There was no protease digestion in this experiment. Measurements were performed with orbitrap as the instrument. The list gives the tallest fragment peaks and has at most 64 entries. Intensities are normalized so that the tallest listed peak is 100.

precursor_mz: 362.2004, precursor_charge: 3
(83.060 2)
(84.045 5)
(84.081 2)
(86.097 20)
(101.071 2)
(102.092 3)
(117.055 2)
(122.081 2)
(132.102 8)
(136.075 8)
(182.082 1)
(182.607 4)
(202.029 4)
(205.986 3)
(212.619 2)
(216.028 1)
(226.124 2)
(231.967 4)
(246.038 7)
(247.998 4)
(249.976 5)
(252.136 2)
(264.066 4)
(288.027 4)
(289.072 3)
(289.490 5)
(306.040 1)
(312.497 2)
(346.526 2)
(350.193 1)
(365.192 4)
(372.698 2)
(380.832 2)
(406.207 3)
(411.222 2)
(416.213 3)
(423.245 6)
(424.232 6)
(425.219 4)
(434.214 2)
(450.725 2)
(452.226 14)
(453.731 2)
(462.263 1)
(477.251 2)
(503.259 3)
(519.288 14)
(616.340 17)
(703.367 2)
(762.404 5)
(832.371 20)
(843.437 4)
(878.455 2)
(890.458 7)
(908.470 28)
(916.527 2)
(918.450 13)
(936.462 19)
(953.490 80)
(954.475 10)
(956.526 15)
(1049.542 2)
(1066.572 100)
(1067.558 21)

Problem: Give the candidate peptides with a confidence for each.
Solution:
1. QPRSPGRSSL	0.99

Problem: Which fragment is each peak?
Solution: {"y1": 132.10, "y4": 462.26, "y5": 519.29, "y6": 616.34, "y7": 703.37, "y9": 956.53, "b9": 953.49, "b9^2+": 477.25, "b3-NH3": 365.19, "b3-H2O^2+": 182.61, "b4-NH3": 452.23, "b4-H2O^2+": 226.12, "b7-NH3": 762.40, "b8-NH3^2+": 425.22, "b9-NH3": 936.46, "a1": 101.07, "imm Q-NH3": 84.05, "imm L/I": 86.10}